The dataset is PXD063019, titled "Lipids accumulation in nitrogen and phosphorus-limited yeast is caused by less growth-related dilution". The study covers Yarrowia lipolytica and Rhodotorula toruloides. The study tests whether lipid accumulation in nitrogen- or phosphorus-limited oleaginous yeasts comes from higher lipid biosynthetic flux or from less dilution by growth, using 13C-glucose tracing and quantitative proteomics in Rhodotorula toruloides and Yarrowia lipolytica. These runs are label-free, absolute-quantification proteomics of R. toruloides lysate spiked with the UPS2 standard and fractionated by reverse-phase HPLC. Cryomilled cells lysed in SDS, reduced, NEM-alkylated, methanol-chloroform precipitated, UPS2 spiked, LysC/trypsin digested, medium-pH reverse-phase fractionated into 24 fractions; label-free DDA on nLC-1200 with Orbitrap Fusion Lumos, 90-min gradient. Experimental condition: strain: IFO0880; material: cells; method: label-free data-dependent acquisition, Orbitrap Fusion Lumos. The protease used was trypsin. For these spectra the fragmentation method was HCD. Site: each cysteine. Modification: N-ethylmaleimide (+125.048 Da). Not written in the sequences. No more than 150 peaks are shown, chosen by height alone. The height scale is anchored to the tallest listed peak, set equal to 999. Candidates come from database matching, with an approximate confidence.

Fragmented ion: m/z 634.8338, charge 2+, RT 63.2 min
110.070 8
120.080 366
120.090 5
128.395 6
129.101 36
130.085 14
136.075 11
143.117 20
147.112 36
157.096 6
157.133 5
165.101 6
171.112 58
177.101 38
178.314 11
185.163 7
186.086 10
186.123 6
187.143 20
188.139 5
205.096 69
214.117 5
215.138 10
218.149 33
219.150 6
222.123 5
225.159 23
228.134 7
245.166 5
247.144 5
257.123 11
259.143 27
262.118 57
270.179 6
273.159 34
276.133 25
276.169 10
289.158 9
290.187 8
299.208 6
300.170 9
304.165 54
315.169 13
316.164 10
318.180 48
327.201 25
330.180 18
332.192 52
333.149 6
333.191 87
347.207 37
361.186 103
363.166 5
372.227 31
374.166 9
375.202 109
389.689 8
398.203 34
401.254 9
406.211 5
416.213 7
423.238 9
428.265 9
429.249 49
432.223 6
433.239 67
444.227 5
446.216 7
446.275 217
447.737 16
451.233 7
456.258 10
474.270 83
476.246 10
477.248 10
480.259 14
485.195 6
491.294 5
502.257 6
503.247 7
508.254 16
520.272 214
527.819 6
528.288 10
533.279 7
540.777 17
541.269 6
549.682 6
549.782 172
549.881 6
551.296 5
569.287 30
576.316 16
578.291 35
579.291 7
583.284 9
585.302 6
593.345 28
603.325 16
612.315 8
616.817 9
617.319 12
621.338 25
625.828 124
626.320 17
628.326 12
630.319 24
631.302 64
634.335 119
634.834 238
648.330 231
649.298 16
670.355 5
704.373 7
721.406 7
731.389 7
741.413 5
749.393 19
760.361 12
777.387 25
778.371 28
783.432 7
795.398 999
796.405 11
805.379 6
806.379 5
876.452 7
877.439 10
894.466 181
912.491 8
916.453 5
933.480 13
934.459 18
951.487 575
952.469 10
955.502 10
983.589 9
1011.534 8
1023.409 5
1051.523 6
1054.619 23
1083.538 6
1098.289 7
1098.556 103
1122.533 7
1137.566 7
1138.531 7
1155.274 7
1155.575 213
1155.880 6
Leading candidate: LGFGVFQSTNAK (near certain)
Theoretical neutral mass: 1267.6561 Da
Precursor mass error: -2.4 ppm
Intensity explained: 84%
Bonds covered: 11 of 11
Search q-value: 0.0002
Residues the ladder does not order: none
Matched peaks: [(120.080, "immonium F"), (129.101, "y(1)-H2O"), (130.085, "y(1)-NH3"), (143.117, "a(2)"), (147.112, "y(1)"), (157.096, "internal GV"), (171.112, "b(2)"), (177.101, "internal GF-CO"), (186.086, "internal NA"), (205.096, "internal GF"), (218.149, "y(2)"), (219.150, "internal VF-CO"), (247.144, "internal VF"), (262.118, "internal GFG"), (276.133, "internal FQ"), (290.187, "a(3)"), (300.170, "b(3)-H2O"), (304.165, "internal FGV"), (315.169, "y(3)-NH3"), (318.180, "b(3)"), (332.192, "y(3)"), (347.207, "a(4)"), (361.186, "internal GFGV"), (363.166, "internal FQS"), (374.166, "internal STNA"), (375.202, "b(4)"), (389.689, "y(7)-NH3^2+"), (398.203, "y(7)^2+"), (416.213, "y(4)-NH3"), (432.223, "internal GVFQ"), (433.239, "y(4)"), (446.275, "a(5)"), (447.737, "y(8)^2+"), (451.233, "internal FGVF"), (456.258, "b(5)-H2O"), (474.270, "b(5)"), (476.246, "y(9)^2+"), (502.257, "y(5)-H2O"), (503.247, "y(5)-NH3"), (520.272, "y(5)"), (540.777, "y(10)-H2O^2+"), (541.269, "y(10)-NH3^2+"), (549.782, "y(10)^2+"), (569.287, "y(11)-H2O^2+"), (578.291, "y(11)^2+"), (593.345, "a(6)"), (603.325, "b(6)-H2O"), (621.338, "b(6)"), (625.828, "precursor-H2O^2+"), (626.320, "precursor-NH3^2+"), (630.319, "y(6)-H2O"), (631.302, "y(6)-NH3"), (634.834, "precursor^2+"), (648.330, "y(6)"), (721.406, "a(7)"), (731.389, "b(7)-H2O"), (749.393, "b(7)"), (777.387, "y(7)-H2O"), (778.371, "y(7)-NH3"), (795.398, "y(7)"), (796.405, "y(7) isotope"), (876.452, "y(8)-H2O"), (877.439, "y(8)-NH3"), (894.466, "y(8)"), (933.480, "y(9)-H2O"), (934.459, "y(9)-NH3"), (951.487, "y(9)"), (1051.523, "b(10)"), (1098.556, "y(10)"), (1137.566, "y(11)-H2O"), (1155.575, "y(11)")]